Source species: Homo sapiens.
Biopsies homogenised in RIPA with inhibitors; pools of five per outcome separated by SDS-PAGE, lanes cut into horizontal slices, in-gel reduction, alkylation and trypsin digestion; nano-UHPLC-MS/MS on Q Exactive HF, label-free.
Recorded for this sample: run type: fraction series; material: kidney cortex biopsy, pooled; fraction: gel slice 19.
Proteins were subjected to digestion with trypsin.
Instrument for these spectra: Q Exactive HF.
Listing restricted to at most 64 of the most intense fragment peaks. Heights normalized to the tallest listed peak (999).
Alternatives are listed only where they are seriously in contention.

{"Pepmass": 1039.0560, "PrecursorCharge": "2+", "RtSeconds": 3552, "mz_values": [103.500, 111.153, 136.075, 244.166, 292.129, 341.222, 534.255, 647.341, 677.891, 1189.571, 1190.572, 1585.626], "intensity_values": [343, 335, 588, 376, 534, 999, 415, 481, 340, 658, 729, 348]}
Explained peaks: 244.17 is y2, 341.22 is y3, 292.13 is b2, 534.26 is b4, 647.34 is b5, 136.08 is Y immonium
Peptide: YQLEIKIPETYPFNPPK [very likely, 90%]
PTMs: none
Theoretical neutral mass: 2076.0932 Da
Error: +2.1 ppm
Cleavages seen: 5 of 16
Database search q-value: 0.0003
Protein: Ubiquitin-conjugating enzyme E2 K (UBE2K, P61086)
Taxon: Homo sapiens
Residues whose order the peaks leave open: Y1-Q2, L3-E4, K6-N14, P16-K17